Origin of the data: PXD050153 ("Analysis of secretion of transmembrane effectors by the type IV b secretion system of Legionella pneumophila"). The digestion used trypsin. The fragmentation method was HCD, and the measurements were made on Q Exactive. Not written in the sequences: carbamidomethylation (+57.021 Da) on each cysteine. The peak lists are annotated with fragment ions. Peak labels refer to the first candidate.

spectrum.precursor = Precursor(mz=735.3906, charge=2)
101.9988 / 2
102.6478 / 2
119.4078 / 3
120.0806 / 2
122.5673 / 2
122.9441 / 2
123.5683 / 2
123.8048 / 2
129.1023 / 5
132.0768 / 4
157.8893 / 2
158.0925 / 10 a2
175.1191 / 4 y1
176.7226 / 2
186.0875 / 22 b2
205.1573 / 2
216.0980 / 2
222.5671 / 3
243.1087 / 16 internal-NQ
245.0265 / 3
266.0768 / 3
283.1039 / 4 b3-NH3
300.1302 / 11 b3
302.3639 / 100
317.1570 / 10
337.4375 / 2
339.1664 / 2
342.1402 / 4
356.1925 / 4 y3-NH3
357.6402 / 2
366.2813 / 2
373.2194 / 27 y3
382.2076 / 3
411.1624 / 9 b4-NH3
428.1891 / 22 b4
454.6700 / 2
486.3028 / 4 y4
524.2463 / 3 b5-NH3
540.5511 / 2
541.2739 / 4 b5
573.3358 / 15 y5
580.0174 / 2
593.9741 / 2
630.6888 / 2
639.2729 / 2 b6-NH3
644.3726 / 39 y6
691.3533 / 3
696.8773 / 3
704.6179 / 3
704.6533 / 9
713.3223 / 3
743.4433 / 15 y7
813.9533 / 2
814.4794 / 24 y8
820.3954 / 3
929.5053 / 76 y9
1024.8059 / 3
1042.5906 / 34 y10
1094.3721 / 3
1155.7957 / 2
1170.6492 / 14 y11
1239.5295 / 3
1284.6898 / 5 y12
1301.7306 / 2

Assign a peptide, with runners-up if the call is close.
NANQIDAVASLPTR - 0.99

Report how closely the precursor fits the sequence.
The error is +2.2 ppm, given a calculated m/z of 735.3890.

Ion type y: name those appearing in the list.
y1, y3, y4, y5, y6, y7, y8, y9, y10, y11 and y12.